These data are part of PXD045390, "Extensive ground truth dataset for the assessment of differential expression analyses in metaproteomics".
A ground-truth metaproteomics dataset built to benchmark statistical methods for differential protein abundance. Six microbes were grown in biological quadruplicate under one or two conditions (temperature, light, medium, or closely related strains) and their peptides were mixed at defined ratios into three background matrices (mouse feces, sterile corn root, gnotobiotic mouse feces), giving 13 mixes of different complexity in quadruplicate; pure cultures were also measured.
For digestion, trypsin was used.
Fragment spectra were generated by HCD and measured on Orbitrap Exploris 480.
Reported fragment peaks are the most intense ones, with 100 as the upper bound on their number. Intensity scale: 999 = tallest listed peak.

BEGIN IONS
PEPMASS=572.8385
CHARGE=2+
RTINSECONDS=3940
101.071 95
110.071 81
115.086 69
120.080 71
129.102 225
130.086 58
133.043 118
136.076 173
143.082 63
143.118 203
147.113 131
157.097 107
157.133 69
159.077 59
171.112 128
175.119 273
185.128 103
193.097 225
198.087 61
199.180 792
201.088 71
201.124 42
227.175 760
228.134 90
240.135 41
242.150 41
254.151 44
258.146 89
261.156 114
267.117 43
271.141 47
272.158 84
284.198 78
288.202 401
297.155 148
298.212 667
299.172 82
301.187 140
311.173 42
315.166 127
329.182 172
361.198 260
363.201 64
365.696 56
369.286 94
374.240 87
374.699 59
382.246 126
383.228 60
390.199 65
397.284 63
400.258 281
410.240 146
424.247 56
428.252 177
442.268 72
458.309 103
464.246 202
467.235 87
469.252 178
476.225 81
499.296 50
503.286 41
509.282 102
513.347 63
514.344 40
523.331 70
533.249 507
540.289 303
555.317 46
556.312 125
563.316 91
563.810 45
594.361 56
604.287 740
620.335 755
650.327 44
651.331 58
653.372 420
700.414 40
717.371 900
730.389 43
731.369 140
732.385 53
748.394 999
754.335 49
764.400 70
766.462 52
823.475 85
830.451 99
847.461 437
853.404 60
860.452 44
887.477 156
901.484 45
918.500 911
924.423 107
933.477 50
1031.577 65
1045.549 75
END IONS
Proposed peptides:
* LLAVQGVTTSR (0.99)
Formula: C49H89N15O16; Theoretical neutral mass: 1143.6612 Da; Share of listed intensity explained: 40%; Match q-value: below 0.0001; Order not shown by the fragments: T9-S10
Peaks accounted for:
175.12 y1
363.20 y3
464.25 y4
563.32 y5
620.34 y6
748.39 y7
374.70 y7²⁺
847.46 y8
918.50 y9
1031.58 y10
227.18 b2
298.21 b3
397.28 b4
730.39 y7-H2O
731.37 y7-NH3
365.70 y7-H2O²⁺
199.18 a2
369.29 a4
284.20 internal LAV
299.17 internal AVQ
101.07 Q immonium
Probably mixed in: VGTGIIAGGPM[Oxidation]R (2+), giving b2 157.10, b3 258.15, b4 315.17, b5 428.25, y4 476.23, y5 533.25, y6 604.29, y7 717.37, y8 830.45, y9 887.48, y11 1045.55